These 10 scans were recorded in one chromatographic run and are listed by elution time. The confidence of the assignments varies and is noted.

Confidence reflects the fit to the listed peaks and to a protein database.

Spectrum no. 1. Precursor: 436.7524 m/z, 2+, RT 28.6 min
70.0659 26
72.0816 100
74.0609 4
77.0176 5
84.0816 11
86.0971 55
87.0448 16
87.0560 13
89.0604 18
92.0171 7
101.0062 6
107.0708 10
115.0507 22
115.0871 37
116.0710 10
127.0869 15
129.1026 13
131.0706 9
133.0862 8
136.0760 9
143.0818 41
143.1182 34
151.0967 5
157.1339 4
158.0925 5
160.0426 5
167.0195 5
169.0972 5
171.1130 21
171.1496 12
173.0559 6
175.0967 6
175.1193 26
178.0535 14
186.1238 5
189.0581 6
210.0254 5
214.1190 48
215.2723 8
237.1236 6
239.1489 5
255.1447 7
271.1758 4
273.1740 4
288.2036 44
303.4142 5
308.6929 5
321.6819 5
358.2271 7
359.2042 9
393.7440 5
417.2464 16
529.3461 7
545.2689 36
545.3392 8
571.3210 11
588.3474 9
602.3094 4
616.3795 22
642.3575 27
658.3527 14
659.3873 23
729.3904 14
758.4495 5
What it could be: no reliable match

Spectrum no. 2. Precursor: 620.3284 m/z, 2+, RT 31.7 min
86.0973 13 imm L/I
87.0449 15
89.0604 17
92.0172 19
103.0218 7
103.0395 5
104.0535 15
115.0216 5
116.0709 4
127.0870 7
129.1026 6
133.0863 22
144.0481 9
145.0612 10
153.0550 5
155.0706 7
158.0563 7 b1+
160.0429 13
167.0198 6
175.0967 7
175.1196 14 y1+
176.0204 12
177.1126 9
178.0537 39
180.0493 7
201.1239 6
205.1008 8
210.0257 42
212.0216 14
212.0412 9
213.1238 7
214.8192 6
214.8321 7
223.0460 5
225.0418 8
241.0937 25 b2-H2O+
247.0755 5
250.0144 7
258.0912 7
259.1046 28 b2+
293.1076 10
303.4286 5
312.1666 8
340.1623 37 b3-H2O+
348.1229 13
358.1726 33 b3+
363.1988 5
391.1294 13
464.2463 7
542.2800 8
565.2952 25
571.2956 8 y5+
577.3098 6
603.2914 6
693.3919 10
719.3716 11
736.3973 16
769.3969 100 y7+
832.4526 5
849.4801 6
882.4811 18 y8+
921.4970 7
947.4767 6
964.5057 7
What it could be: {"[Carbamyl]-NTVIPTPNGQR": "high"}
Mods: carbamylation on the N-terminus
Elemental formula: C51H86N18O18
Mass error: +4.4 ppm

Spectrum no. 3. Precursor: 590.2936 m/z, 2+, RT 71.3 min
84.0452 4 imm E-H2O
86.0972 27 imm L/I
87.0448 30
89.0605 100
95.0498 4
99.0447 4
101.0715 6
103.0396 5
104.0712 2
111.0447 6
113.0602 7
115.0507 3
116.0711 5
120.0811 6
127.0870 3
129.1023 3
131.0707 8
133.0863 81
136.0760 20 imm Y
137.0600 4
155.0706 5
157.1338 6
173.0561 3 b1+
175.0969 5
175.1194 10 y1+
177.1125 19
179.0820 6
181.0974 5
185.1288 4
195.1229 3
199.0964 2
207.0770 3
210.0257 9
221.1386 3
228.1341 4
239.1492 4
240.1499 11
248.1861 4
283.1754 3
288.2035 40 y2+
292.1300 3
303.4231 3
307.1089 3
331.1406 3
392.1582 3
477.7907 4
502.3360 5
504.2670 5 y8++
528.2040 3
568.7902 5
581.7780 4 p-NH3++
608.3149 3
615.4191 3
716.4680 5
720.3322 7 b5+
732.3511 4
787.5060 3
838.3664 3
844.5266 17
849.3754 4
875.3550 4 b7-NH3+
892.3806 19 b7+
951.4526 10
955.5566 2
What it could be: {"[Carbamyl]-EYRVEGDLR": "moderate"}

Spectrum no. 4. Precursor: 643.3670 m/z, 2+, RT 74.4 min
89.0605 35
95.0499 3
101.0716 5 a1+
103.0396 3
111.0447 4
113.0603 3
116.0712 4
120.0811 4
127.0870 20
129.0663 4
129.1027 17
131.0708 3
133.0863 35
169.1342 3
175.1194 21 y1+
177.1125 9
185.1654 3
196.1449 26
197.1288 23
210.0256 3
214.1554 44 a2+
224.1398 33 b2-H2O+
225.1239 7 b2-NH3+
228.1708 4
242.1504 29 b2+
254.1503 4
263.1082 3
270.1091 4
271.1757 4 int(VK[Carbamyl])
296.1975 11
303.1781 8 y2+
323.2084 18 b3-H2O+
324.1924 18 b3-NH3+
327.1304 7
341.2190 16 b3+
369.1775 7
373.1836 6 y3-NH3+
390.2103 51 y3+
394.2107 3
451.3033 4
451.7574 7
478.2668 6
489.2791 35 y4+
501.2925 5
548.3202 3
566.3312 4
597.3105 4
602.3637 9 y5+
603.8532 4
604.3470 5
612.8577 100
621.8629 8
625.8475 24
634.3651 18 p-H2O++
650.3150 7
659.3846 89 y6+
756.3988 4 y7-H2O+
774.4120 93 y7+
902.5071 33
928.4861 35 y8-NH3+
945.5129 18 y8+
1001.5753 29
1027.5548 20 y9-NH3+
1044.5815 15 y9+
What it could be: {"QLVK[Carbamyl]DGLVSQR": "high"}
Mods: carbamylation on K4
Elemental formula: C54H96N18O18
Mass error: +3.5 ppm

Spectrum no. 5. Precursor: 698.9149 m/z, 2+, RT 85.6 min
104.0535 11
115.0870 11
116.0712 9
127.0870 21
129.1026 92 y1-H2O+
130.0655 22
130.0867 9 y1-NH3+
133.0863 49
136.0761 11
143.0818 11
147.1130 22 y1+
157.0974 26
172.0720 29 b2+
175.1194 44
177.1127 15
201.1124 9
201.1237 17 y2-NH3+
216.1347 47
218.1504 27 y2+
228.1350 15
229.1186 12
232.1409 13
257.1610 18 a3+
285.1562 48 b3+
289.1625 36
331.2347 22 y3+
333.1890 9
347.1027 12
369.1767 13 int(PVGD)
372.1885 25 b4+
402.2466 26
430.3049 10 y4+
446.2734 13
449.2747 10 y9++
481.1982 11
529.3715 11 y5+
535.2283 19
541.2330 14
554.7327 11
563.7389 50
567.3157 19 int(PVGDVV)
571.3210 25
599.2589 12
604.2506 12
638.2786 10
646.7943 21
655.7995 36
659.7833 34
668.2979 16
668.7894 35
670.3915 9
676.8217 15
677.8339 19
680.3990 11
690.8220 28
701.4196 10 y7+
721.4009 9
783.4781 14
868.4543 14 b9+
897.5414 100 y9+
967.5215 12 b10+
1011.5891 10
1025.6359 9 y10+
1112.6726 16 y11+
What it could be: {"[Carbamyl]-GALSKPVGDVVLAK": "high"}
Mods: carbamylation on the N-terminus
Elemental formula: C62H109N17O19
Mass error: +4.8 ppm

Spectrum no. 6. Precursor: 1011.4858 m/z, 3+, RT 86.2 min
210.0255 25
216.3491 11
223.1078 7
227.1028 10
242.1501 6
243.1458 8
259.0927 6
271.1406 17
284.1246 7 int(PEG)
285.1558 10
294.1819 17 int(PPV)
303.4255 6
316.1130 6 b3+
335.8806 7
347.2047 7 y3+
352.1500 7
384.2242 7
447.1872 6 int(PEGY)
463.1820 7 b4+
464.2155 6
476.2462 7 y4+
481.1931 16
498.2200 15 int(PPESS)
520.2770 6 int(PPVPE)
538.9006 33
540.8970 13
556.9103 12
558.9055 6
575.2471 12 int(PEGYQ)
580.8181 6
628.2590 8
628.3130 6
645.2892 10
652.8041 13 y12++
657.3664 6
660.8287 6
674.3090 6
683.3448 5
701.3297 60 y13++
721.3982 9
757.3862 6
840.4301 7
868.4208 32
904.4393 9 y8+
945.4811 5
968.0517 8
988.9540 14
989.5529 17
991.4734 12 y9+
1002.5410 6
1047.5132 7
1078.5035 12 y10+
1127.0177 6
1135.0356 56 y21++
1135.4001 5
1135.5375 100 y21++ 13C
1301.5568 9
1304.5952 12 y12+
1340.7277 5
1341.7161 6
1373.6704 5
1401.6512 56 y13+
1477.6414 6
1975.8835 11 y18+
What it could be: {"GEEFVSLPPVPEGYQPPESSGEIEEATR at M+2": "high"}
Mods: none
Elemental formula: C133H200N32O49

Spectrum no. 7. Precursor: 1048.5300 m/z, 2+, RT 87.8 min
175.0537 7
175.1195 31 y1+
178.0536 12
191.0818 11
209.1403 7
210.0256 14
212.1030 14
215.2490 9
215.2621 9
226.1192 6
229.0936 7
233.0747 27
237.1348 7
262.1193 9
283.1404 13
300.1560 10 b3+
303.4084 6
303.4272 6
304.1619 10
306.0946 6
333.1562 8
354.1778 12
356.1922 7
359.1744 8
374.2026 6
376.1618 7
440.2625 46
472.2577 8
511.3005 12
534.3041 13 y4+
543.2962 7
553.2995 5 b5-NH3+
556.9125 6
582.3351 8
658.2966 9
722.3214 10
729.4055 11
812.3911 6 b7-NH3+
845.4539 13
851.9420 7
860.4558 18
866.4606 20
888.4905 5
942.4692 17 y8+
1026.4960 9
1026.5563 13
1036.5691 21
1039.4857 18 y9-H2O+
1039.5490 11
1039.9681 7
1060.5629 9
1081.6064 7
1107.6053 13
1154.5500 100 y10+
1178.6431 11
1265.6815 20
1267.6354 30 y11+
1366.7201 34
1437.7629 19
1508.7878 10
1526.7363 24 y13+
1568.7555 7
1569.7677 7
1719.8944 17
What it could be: {"LADVK[Carbamyl]C[Carbamidomethyl]VIPDSSYAPVYR": "high"}
Mods: carbamylation on K5 and carbamidomethylation on C6
Elemental formula: C93H146N24O29S
Mass error: +2.2 ppm

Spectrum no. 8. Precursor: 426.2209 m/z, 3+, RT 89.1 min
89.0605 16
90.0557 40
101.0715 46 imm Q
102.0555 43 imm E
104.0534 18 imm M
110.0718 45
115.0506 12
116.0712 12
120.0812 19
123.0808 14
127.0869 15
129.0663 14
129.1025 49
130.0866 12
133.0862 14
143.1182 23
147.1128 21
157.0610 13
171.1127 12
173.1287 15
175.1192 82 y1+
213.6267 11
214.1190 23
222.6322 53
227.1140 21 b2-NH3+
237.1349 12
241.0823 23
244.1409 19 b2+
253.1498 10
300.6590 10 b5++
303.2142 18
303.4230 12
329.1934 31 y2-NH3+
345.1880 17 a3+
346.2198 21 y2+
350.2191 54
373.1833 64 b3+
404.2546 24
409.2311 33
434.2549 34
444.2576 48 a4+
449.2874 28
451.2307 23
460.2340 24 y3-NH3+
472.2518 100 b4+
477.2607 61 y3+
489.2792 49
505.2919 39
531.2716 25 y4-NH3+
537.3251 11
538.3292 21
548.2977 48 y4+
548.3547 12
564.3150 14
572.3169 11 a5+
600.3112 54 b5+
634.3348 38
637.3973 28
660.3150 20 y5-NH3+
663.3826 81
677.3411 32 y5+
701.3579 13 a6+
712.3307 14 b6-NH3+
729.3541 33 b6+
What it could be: {"SREVQEAMK[Carbamyl]R": "high"}
Mods: carbamylation on K9
Elemental formula: C50H89N19O18S
Mass error: +4.3 ppm

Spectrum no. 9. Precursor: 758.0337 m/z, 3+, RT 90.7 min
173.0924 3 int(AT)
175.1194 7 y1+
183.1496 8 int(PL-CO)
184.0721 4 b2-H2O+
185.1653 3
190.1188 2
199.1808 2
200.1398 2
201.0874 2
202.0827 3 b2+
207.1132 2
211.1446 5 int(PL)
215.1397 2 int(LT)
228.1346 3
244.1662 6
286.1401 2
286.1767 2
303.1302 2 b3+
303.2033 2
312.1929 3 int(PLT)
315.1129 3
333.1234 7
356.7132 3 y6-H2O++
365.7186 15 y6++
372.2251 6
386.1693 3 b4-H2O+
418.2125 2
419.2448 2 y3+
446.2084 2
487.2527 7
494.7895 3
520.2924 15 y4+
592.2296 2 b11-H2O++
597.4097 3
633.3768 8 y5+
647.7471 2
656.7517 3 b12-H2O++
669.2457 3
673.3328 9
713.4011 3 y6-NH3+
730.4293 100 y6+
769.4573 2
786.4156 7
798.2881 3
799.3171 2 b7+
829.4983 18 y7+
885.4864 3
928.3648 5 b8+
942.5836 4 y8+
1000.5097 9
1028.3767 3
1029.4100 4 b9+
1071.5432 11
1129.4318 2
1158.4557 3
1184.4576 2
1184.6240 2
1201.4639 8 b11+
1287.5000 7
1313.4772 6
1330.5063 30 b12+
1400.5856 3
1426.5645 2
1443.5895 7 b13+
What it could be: {"[Carbamyl]-SATTEEHETGDEIVPLTLMR": "high"}
Mods: carbamylation on the N-terminus
Elemental formula: C94H154N26O37S
Mass error: +4.6 ppm

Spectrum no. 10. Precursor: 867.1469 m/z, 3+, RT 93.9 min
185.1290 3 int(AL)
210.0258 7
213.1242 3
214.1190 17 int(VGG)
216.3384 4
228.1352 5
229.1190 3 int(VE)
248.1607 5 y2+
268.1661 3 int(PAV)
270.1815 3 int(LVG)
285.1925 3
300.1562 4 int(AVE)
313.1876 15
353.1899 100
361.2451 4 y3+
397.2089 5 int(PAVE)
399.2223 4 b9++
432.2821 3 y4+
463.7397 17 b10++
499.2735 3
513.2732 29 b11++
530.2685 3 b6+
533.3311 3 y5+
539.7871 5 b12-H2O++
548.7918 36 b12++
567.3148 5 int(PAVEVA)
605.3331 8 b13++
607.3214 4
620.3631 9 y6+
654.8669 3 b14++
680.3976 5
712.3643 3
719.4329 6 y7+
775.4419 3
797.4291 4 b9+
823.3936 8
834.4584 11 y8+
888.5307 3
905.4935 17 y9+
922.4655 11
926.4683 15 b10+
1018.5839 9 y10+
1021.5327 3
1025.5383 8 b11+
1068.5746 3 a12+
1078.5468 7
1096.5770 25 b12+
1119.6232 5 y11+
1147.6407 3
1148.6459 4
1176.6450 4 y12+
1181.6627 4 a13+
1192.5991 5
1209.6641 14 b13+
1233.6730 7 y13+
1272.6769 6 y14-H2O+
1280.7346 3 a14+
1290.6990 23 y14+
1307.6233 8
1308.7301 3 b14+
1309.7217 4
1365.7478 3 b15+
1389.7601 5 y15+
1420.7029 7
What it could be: {"TGASGRPAVEVALVGGGTLADVSTALTK at M+1": "very high"}
Mods: none
Elemental formula: C111H192N32O39

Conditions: The sample was sourced from Candidatus Nitrospira inopinata. The protein sample was treated with trypsin for digestion. These are HCD spectra acquired on Q Exactive HF.